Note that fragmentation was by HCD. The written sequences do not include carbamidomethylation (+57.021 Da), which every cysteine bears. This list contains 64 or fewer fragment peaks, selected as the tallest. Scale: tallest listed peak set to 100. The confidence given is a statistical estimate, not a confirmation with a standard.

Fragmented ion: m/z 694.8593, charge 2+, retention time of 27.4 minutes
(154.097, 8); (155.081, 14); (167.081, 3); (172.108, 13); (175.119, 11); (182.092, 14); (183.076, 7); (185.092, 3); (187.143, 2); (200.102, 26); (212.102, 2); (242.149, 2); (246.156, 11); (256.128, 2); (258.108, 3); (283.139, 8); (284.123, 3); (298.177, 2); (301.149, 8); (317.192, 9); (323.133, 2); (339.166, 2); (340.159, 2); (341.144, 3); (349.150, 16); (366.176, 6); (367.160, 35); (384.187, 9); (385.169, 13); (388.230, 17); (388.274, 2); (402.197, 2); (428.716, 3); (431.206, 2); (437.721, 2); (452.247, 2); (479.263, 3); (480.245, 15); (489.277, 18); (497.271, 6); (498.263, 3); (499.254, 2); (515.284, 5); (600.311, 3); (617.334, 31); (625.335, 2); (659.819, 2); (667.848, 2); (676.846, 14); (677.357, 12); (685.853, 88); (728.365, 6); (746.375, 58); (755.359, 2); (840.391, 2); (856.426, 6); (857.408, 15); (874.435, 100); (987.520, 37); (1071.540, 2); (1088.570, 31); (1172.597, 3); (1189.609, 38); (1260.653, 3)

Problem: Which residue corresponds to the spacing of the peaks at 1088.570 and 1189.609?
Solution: The gap comes to 101.039. The residue that fits is threonine (T), residue mass 101.048.

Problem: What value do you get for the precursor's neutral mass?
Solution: Mass (neutral) 1387.704 Da, computed as (m/z − 1.00728) × 2.

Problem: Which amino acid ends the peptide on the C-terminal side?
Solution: The residue is arginine (R).

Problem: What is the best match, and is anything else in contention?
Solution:
1. QATTLQEQTAAAR | confident, 99%

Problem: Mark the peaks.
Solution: 175.119 -> y1 | 246.156 -> y2 | 317.192 -> y3 | 388.230 -> y4 | 489.277 -> y5 | 617.334 -> y6 | 746.375 -> y7 | 874.435 -> y8 | 437.721 -> y8++ | 987.520 -> y9 | 1088.570 -> y10 | 1189.609 -> y11 | 1260.653 -> y12 | 200.102 -> b2 | 301.149 -> b3 | 402.197 -> b4 | 515.284 -> b5 | 600.311 -> y6-NH3 | 728.365 -> y7-H2O | 856.426 -> y8-H2O | 857.408 -> y8-NH3 | 428.716 -> y8-H2O++ | 1071.540 -> y10-NH3 | 1172.597 -> y11-NH3 | 182.092 -> b2-H2O | 183.076 -> b2-NH3 | 283.139 -> b3-H2O | 284.123 -> b3-NH3 | 384.187 -> b4-H2O | 385.169 -> b4-NH3 | 497.271 -> b5-H2O | 625.335 -> b6-H2O | 755.359 -> b7-NH3 | 172.108 -> a2 | 685.853 -> p-H2O++ | 242.149 -> int. LQ | 258.108 -> int. QE | 499.254 -> int. LQEQ

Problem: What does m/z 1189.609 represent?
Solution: m/z 1189.609 is y11: the last 11 residues (TTLQEQTAAAR), charge 1+.

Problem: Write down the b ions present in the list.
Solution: b2, b3, b4 and b5.

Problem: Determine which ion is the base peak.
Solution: m/z 874.435 corresponds to y8, i.e. the last 8 residues (QEQTAAAR), charge 1+.